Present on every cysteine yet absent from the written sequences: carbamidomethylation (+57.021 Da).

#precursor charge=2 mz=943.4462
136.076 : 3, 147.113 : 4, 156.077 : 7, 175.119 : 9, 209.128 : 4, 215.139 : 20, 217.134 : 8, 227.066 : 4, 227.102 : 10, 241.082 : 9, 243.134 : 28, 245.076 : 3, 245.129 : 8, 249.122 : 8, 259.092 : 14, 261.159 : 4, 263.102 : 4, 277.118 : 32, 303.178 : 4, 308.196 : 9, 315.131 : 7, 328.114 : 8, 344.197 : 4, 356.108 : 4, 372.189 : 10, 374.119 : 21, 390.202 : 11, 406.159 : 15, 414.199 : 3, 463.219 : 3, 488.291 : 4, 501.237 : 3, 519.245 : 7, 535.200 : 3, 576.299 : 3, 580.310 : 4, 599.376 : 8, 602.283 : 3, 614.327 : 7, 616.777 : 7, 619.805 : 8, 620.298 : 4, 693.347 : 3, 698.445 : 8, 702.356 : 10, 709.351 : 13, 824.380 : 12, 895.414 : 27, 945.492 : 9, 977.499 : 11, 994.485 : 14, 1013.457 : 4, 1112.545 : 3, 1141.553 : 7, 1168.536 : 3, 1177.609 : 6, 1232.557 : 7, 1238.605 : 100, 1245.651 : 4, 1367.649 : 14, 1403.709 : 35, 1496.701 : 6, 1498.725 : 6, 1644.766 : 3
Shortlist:
1. ELFEEPFVADEYIER	0.99
Molecular formula: C87H124N18O29 | Monoisotopic mass: 1884.8782 Da | Error: -0.2 ppm | Share of listed intensity explained: 64% | Bonds covered: 11 of 14 | From protein: Exocyst complex component 5 (EXOC5, O00471) | Residues: 6-20 | Precursor neutral mass: 1884.878 Da | Order not shown by the fragments: E1-L2, Y12-E14
Assignments:
136.076 : 3 [imm(Y)], 147.113 : 4 [unassigned], 156.077 : 7 [unassigned], 175.119 : 9 [y1], 209.128 : 4 [unassigned], 215.139 : 20 [a2], 217.134 : 8 [internal-PF-CO], 227.066 : 4 [internal-DE-H2O], 227.102 : 10 [internal-EP], 241.082 : 9 [internal-EE-H2O], 243.134 : 28 [b2], 245.076 : 3 [internal-DE], 245.129 : 8 [internal-PF], 249.122 : 8 [internal-FE-CO], 259.092 : 14 [internal-EE], 261.159 : 4 [internal-LF], 263.102 : 4 [unassigned], 277.118 : 32 [internal-FE], 303.178 : 4 [unassigned], 308.196 : 9 [unassigned], 315.131 : 7 [unassigned], 328.114 : 8 [unassigned], 344.197 : 4 [internal-PFV], 356.108 : 4 [unassigned], 372.189 : 10 [b3-H2O], 374.119 : 21 [unassigned], 390.202 : 11 [b3], 406.159 : 15 [internal-FEE], 414.199 : 3 [unassigned], 463.219 : 3 [unassigned], 488.291 : 4 [unassigned], 501.237 : 3 [b4-H2O], 519.245 : 7 [b4], 535.200 : 3 [unassigned], 576.299 : 3 [unassigned], 580.310 : 4 [y4], 599.376 : 8 [unassigned], 602.283 : 3 [unassigned], 614.327 : 7 [unassigned], 616.777 : 7 [unassigned], 619.805 : 8 [y10(2+)], 620.298 : 4 [unassigned], 693.347 : 3 [unassigned], 698.445 : 8 [unassigned], 702.356 : 10 [unassigned], 709.351 : 13 [y5], 824.380 : 12 [y6], 895.414 : 27 [y7], 945.492 : 9 [unassigned], 977.499 : 11 [unassigned], 994.485 : 14 [y8], 1013.457 : 4 [unassigned], 1112.545 : 3 [unassigned], 1141.553 : 7 [y9], 1168.536 : 3 [unassigned], 1177.609 : 6 [unassigned], 1232.557 : 7 [unassigned], 1238.605 : 100 [y10], 1245.651 : 4 [unassigned], 1367.649 : 14 [y11], 1403.709 : 35 [unassigned], 1496.701 : 6 [y12], 1498.725 : 6 [unassigned], 1644.766 : 3 [unassigned]

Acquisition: Origin (species): Homo sapiens. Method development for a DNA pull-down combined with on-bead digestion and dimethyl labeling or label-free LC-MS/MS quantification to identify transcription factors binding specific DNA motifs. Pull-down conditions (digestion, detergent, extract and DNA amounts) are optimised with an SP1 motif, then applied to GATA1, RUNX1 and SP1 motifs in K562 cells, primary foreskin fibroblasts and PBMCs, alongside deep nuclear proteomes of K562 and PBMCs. Conditions of this sample: material: peripheral blood mononuclear cell nuclear extract; treatment: none (nuclear proteome); extract: nuclear extract, FASP digest; method: label-free, SAX fractionation; fraction: SAX pH 3. The data were collected using HCD fragmentation.